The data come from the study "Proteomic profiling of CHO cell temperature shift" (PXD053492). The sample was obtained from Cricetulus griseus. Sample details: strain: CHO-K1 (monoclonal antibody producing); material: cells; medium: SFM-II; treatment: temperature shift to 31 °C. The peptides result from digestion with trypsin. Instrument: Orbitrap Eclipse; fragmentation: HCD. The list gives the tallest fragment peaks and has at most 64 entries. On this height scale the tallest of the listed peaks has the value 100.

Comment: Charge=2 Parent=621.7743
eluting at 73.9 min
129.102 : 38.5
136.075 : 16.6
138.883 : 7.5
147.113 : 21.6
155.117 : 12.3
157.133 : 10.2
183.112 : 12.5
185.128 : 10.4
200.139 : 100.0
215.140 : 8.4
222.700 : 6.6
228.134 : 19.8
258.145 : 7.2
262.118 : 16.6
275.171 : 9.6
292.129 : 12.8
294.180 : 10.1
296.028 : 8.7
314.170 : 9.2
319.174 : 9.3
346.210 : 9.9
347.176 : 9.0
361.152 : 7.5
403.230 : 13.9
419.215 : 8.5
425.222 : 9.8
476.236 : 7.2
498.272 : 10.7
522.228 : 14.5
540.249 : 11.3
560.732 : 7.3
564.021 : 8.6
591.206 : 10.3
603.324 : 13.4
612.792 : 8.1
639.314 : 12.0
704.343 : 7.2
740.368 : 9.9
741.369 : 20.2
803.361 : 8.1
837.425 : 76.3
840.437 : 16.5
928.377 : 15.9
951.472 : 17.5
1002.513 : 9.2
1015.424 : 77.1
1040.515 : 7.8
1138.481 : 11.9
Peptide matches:
1) NISC[Carbamidomethyl]EVDMFK	very strong, 99%
PTMs: carbamidomethylation on C4
Molecular formula: C52H83N13O18S2
Error: -6.4 ppm
Explained intensity: 41%
Bond coverage: 7 of 9
Residues the ladder does not order: N1-I2, C4-E5
Assignments:
mz,ion
147.113,y1
294.180,y2
425.222,y3
540.249,y4
639.314,y5
928.377,y7
1015.424,y8
228.134,b2
129.102,y1-H2O
200.139,a2
361.152,int(ISC[Carbamidomethyl])